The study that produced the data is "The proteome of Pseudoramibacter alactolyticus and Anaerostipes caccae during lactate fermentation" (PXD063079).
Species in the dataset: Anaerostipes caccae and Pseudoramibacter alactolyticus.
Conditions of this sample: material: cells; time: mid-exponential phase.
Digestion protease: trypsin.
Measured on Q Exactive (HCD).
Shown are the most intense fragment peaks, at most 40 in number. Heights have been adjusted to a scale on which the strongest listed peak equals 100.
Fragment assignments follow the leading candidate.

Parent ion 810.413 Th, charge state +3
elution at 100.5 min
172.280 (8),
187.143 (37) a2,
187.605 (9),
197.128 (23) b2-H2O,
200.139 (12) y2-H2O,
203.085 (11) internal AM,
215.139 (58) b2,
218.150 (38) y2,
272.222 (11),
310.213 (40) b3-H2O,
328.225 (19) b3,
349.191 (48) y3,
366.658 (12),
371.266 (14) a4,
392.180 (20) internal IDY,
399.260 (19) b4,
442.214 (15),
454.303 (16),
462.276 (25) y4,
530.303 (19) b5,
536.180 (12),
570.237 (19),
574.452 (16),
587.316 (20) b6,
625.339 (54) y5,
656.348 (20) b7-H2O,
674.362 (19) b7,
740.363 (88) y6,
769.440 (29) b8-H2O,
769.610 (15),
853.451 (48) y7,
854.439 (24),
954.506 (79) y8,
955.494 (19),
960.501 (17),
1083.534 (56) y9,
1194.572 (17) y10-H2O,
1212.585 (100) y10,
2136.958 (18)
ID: ITIAMGSITDTIEETIDYLMAK 99%
Mods: none
Calculated monoisotopic mass: 2428.2117 Da
Matched intensity: 81%
Bond coverage: 15 of 21
From protein: Pyruvate:ferredoxin oxidoreductase (nifJ, E6MEU9)
Residues: 277-298
Residues the ladder does not order: I1-T2, I8-I12, A21-K22